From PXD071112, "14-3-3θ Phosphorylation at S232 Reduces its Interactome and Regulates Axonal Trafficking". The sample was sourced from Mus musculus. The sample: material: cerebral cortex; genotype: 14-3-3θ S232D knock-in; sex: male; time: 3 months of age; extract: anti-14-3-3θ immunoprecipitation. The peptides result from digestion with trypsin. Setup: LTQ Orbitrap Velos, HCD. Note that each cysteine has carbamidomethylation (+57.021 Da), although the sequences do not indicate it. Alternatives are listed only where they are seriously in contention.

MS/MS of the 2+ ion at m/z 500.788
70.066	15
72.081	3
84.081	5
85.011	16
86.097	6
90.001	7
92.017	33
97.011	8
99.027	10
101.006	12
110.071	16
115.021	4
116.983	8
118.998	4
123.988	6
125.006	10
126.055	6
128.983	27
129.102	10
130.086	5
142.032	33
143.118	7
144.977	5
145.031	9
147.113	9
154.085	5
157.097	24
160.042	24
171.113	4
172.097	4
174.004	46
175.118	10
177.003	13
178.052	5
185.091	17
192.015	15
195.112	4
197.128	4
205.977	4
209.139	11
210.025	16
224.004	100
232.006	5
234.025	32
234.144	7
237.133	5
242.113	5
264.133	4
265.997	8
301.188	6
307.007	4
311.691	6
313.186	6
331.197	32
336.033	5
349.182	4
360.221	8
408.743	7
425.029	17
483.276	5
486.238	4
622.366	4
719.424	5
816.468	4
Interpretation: no reliable match